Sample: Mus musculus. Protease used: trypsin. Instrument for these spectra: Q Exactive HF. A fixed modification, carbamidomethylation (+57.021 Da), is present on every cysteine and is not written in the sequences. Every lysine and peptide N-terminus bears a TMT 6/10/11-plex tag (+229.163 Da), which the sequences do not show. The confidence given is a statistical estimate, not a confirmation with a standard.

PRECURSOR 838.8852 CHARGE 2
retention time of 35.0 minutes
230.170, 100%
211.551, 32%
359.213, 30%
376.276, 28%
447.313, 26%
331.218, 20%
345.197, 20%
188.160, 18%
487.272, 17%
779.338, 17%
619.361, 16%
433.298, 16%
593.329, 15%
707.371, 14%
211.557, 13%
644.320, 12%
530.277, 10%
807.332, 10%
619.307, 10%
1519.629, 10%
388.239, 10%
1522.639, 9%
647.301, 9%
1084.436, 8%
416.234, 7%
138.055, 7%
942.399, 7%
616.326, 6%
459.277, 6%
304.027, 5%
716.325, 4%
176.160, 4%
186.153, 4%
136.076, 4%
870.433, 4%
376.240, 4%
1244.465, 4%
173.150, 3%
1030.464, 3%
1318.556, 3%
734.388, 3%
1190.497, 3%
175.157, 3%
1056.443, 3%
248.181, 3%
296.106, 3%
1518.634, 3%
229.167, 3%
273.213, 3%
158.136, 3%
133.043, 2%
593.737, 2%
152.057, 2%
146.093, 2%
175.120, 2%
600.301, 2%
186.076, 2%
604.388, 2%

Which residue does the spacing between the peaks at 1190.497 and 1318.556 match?
The separation is 128.059, consistent with glutamine (Q) at residue mass 128.059.

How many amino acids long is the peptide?
Peptide length = 9 residues.

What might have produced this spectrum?
EQCCYNCGK
Assignment confidence: 99%

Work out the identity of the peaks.
133.043 -> immonium C(cam), 136.076 -> immonium Y, 230.170 -> cleaved tag, 331.218 -> a1, 359.213 -> b1, 376.276 -> y1, 433.298 -> y2, 459.277 -> a2, 487.272 -> b2, 593.329 -> y3, 619.307 -> a3, 647.301 -> b3, 707.371 -> y4, 779.338 -> a4, 807.332 -> b4, 870.433 -> y5, 1030.464 -> y6, 1056.443 -> a6, 1084.436 -> b6, 1190.497 -> y7, 1244.465 -> b7, 1318.556 -> y8

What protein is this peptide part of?
CCHC-type zinc finger nucleic acid binding protein (Cnbp, P53996), residues 96 to 104.